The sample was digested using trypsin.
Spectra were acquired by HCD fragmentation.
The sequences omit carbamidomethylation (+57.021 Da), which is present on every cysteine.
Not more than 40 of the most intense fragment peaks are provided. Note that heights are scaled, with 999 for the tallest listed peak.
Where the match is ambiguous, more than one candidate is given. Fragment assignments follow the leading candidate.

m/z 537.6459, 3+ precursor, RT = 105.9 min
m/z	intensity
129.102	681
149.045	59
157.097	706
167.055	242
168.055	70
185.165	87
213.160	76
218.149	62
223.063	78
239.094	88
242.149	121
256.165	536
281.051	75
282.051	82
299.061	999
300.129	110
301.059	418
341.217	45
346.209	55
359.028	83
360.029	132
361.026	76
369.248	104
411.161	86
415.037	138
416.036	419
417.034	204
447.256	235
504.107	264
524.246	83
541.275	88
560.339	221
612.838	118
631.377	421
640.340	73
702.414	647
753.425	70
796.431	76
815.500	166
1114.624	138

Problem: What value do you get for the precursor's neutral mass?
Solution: Neutral mass = 3 × (m/z − 1.00728) = 1609.916 Da.

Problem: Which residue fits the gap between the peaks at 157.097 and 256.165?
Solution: With a residue mass of 99.068, valine (V) matches the gap of 99.068.

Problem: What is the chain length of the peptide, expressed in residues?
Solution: Peptide length = 15 residues.

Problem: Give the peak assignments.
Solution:
ion	m/z
b1	157.097
a1	129.102
y7	702.414
b2	256.165
y6	631.377
y4	447.256
y5	560.339
y8	815.500
y11	1114.624
internal LQ	242.149
y12-H2O 2+	612.838
internal QGN	300.129
b3	369.248
internal VL-CO	185.165
internal VL	213.160
b7	796.431
y2	218.149
y3	346.209
internal VLQ	341.217

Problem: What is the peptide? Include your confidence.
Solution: (carb)-IVLQGNQLAALTQAK
ID confidence: confident, 99%

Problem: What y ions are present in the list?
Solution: y2, y3, y4, y5, y6, y7, y8 and y11.